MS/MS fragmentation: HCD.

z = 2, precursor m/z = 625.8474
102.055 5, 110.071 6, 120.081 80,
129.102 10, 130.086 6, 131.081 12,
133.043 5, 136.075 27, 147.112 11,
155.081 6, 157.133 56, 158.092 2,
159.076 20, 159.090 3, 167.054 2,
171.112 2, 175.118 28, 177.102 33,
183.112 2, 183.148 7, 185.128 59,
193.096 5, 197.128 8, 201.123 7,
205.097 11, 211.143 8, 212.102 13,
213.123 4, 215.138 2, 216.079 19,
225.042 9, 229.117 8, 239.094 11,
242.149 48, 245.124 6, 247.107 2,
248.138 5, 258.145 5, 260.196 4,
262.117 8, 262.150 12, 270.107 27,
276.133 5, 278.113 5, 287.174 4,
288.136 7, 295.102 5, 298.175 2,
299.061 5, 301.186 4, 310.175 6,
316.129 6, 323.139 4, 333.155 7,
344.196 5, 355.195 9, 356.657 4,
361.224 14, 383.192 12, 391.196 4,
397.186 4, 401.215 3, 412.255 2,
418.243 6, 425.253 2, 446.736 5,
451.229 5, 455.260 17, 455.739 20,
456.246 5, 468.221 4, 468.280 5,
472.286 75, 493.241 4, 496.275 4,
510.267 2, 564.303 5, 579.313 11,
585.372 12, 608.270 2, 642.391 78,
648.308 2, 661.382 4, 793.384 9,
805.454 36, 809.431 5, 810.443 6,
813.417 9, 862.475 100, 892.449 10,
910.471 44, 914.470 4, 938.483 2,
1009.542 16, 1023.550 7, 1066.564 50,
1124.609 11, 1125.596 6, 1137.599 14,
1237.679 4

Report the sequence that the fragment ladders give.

The neutral mass is 1249.680 Da for the 2+ precursor at m/z 625.8474.

y series (read from the C-terminus; start 19.018, water plus a proton):
y1 175.118: +156.100 = R
y2 262.150: +87.032 = S
y4 472.286: +210.136 = a gap that fits L/I + P (order open)
y5 585.372: +113.086 = L/I
y6 642.391: +57.019 = G
y7 805.454: +163.063 = Y
y8 862.475: +57.021 = G
y9 1009.542: +147.067 = F
y10 1066.564: +57.022 = G
y11 1137.599: +71.035 = A
The last y ion falls 113.09 short of MH+, which corresponds to L/I

Starting from a proton (1.007), the b series reads from the N-terminus:
b2 185.128: +184.121 = a gap that fits A + L/I (order open)
b3 242.149: +57.021 = G

Putting the steps together: LAGFGYGL{210.136}SR. This is not a full sequence. L is written for L/I.

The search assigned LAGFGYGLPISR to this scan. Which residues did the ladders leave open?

210.136 Da is PI, whose residues add up to 210.137.
Whole peptide: calculated 1249.682 Da, measured 1249.680.

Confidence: very strong, 99%
Fragment assignments: 175.118 (y1) | 262.150 (y2) | 472.286 (y4) | 585.372 (y5) | 642.391 (y6) | 805.454 (y7) | 862.475 (y8) | 1009.542 (y9) | 1066.564 (y10) | 1137.599 (y11) | 185.128 (b2) | 242.149 (b3) | 158.092 (y1-NH3) | 245.124 (y2-NH3) | 455.260 (y4-NH3) | 496.275 (y9-H2O 2+) | 648.308 (b7-H2O) | 157.133 (a2) | 171.112 (int. GL) | 177.102 (int. GF-CO) | 183.112 (int. IS-H2O) | 183.148 (int. LP-CO) | 201.123 (int. IS) | 205.097 (int. GF) | 211.143 (int. LP) | 262.117 (int. GFG) | 276.133 (int. AGF) | 278.113 (int. GYG) | 298.175 (int. PIS) | 333.155 (int. AGFG) | 391.196 (int. GYGL) | 120.081 (imm F) | 136.075 (imm Y)